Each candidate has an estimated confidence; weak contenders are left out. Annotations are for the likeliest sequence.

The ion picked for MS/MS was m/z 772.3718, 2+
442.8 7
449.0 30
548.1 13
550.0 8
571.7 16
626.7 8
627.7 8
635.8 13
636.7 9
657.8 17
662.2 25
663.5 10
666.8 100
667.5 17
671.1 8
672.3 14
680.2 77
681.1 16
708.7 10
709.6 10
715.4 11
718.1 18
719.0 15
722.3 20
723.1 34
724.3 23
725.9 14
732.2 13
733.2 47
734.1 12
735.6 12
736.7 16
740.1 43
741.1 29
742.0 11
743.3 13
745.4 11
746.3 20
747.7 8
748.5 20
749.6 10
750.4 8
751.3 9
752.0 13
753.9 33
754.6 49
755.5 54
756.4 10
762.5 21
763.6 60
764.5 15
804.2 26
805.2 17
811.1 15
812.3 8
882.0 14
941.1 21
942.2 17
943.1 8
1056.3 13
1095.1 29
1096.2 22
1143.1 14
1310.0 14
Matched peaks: y4 at 449.0 | y5 +V at 548.1 | y6 +N at 662.2 | y7 +A at 733.2 | y8 +A at 804.2 | y10 +DH at 1056.3 | y13++ +SES at 680.2 | y14++ +L at 736.7 | b7 at 740.1 | b8 +A at 811.1 | parent-H2O++ at 763.6 | y7 iso1 at 734.1 | y8 iso1 at 805.2 | b8 iso1 at 812.3
Proposed sequence: ALSESDHAANVSQSK
Reliability: very strong, 99%
Chemical formula: C62H102N20O26
Share of listed intensity explained: 31%
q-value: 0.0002
Precursor neutral mass: 1542.729 Da

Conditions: Enzyme used for proteolysis: trypsin. Fragmentation was carried out by CID. Fragment masses are of low resolution, good to about 0.5 m/z.